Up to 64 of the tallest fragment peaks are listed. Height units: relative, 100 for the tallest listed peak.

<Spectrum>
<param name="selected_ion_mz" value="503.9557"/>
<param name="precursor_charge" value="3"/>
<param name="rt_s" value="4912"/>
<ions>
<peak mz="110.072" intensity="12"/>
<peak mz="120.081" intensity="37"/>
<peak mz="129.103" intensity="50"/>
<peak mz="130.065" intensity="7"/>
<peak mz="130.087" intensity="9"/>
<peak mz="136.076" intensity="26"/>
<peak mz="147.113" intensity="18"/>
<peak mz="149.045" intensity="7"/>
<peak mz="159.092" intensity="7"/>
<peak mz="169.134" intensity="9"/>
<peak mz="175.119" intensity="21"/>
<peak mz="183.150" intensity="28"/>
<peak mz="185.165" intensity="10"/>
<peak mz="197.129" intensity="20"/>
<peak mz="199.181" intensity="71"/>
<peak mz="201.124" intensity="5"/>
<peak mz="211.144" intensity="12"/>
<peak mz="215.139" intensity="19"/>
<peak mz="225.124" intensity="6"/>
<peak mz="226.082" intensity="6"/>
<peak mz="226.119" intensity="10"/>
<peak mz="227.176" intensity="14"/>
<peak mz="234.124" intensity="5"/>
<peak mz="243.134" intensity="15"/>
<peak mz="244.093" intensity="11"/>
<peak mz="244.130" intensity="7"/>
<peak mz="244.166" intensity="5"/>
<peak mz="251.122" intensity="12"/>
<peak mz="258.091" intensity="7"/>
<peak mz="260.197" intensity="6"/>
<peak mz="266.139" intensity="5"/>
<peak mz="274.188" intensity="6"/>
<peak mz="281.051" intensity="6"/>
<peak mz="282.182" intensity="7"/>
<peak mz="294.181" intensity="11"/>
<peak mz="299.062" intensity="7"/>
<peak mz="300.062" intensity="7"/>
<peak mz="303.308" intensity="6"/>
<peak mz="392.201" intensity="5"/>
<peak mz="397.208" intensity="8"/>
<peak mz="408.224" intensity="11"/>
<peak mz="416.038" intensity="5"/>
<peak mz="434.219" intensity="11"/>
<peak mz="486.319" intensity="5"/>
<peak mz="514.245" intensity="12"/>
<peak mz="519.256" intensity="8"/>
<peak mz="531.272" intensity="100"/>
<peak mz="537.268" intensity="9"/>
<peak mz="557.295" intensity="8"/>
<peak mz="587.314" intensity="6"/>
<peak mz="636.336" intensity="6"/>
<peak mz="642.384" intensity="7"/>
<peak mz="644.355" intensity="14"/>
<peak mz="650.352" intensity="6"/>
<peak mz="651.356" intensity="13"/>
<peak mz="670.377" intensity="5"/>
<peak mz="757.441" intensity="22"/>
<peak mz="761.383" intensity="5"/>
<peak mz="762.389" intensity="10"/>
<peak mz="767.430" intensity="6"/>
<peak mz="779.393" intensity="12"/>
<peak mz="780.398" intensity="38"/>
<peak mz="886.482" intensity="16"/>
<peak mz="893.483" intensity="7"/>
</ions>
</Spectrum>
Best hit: VPLADKELLPC(+57.02)VR
ID confidence: 99%
Mods: carbamidomethylation on C11
Chemical formula: C67H116N18O19S
Calculated mass: 1508.8385 Da
Precursor mass error: +4.5 ppm
Explained intensity: 28%
Bonds covered: 8 of 12
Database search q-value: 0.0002
From protein: Ferroptosis suppressor protein 1 (Aifm2, Q8BUE4)
Residues: 177-189
Organism: Mus musculus
Neutral mass: 1508.845 Da
Order not shown by the fragments: V1-P2, L3-K6
What each peak is: 175.119 = y1 | 274.188 = y2 | 434.219 = y3 | 531.272 = y4 | 266.139 = y4^2 | 644.355 = y5 | 757.441 = y6 | 886.482 = y7 | 197.129 = b2 | 514.245 = y4-17 | 169.134 = a2 | 282.182 = int(PLA) | 397.208 = int(PLAD)
Probable second peptide in the scan: LIEIENFK, charge 2, m/z 503.29; its peaks: 147.113 = y1 | 227.176 = b2 | 294.181 = y2 | 408.224 = y3 | 537.268 = y4 | 650.352 = y5 | 779.393 = y6

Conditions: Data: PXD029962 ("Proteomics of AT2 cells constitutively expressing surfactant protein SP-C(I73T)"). Taxon: Mus musculus. The proteins were cleaved with trypsin. Run on Q Exactive HF, fragmented with HCD.